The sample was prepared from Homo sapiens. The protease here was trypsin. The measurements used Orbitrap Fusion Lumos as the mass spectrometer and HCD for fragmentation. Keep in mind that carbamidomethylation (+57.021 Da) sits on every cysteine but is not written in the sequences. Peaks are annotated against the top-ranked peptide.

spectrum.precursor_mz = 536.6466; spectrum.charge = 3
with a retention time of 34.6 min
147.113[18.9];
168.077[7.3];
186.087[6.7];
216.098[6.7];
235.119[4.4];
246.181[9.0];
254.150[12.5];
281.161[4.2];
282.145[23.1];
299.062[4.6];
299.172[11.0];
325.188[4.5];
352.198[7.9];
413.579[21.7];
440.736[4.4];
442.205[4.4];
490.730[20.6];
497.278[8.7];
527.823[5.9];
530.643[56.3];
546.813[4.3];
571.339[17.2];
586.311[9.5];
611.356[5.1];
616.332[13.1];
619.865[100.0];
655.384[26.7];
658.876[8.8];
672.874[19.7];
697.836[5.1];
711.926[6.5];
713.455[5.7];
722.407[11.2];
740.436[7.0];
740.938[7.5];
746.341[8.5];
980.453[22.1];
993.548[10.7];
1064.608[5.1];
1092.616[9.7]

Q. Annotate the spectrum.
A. y_1 = 147.113, b_2-H2O = 168.077, b_2 = 186.087, internal SQ = 216.098, y_2 = 246.181, b_3-H2O = 281.161, b_3-NH3 = 282.145, b_3 = 299.172, b_4-H2O = 352.198, y_10 2+ = 527.823, parent-H2O 3+ = 530.643, y_11 2+ = 571.339, y_12-NH3 2+ = 611.356, b_13-H2O 2+ = 616.332, y_12 2+ = 619.865, y_13 2+ = 655.384, b_14-H2O 2+ = 672.874, y_14 2+ = 711.926, y_7 = 713.455, b_15-H2O 2+ = 722.407, y_15 2+ = 740.436, y_15 2+ M+1 = 740.938

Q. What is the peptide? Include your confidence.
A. QGLAPSQGRPGLSLVK (confidence 99%)

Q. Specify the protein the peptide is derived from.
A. Collagen alpha-1(VI) chain (COL6A1, P12109), residues 775 to 790.

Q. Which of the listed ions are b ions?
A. b2 and b3.

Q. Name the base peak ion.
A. Identity of m/z 619.865: y_12 2+ - the last 12 residues (PSQGRPGLSLVK), charge 2+.

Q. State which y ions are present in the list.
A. y1, y2, y7, y10, y11, y12, y13, y14 and y15.